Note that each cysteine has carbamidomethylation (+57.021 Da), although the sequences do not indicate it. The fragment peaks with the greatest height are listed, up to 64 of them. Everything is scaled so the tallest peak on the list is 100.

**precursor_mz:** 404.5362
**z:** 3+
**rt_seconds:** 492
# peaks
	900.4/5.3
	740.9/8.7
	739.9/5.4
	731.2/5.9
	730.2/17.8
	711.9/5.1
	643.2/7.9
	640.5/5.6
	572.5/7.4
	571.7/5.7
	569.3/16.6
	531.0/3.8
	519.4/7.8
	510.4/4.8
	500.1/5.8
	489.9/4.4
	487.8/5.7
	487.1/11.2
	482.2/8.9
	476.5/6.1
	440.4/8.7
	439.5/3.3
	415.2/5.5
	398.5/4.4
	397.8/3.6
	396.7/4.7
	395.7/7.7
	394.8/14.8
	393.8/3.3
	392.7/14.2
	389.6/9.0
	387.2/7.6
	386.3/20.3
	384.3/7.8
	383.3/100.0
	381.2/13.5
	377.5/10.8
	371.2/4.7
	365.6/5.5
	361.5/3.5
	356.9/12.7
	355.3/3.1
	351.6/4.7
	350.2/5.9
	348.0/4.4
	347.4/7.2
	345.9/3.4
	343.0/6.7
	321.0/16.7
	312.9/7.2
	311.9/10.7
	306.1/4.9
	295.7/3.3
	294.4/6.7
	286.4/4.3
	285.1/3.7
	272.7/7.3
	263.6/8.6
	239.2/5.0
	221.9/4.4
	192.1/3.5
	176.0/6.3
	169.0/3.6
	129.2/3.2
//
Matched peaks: y3 383.3; y4 482.2; y5 569.3; y6^2 321.0; y9^2 487.1; b3 386.3; b6 643.2; b7 730.2; b7^2 365.6; b8^2 415.2; b9 900.4; b10^2 519.4; b7-H2O^2 356.9; y6-H2O^2 or y2 311.9; y3 13C 384.3; b3 13C 387.2; b7 13C 731.2
Interpretation: THM(+15.99)SVASVAHR [firm]
Theoretical neutral mass: 1210.5877 Da; Intensity explained: 49%; Backbone bonds with an ion: 8 of 10; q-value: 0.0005; Protein's organism: Trichococcus patagoniensis

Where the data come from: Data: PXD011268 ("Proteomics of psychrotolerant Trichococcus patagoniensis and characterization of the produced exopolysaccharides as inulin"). Organism of origin: Trichococcus patagoniensis. Experimental condition: strain: DSM 18806T; material: cells; treatment: growth at 30 °C; extract: French press lysate, in-gel tryptic digest; fraction: gel slice b. The digest was prepared with trypsin. Mass spectrometer: LTQ Orbitrap. Fragmentation method: CID. Fragment tolerance: 0.5 m/z.